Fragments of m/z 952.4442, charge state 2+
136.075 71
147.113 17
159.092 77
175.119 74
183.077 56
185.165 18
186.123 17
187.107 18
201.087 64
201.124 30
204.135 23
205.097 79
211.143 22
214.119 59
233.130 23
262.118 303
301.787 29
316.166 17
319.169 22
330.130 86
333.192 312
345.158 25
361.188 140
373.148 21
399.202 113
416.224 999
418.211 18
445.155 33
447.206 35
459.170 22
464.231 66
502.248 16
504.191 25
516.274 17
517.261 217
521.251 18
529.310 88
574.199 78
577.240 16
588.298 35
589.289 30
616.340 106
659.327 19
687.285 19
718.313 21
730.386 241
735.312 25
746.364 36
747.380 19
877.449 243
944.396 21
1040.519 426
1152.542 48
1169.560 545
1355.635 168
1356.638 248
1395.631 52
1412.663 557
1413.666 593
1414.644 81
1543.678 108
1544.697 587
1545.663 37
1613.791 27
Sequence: FGGVMGWEYFNSLPGSR [0.99]
Mods: none; Molecular formula: C88H122N22O24S; Share of listed intensity explained: 76%; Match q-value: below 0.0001; Species: Sordaria macrospora; Stretches of unproven order: F1-G2, G15-S16
Annotation: 175.119 [y1]; 319.169 [y3]; 416.224 [y4]; 529.310 [y5]; 616.340 [y6]; 730.386 [y7]; 877.449 [y8]; 1040.519 [y9]; 1169.560 [y10]; 1355.635 [y11]; 1412.663 [y12]; 1543.678 [y13]; 205.097 [b2]; 262.118 [b3]; 361.188 [b4]; 399.202 [y4-17]; 1152.542 [y10-17]; 1395.631 [y12-17]; 333.192 [a4]; 201.124 [internal SL]; 211.143 [internal LP]; 214.119 [internal GGV]; 345.158 [internal GGVM]; 373.148 [internal GWE]; 504.191 [internal MGWE]; 136.075 [Imm-Y]; 159.092 [Imm-W]; 1356.638 [y11 iso1]; 1413.666 [y12 iso1]

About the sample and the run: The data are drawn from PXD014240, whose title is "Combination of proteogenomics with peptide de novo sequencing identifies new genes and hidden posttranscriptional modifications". Biological source: Sordaria macrospora. The sample: strain: R19027 (wild type); genotype: wild type; genome: PRJNA391581; material: mycelium; time: 7 days; medium: BMM liquid medium; method: trypsin digestion, pH 8. Proteins were digested with trypsin.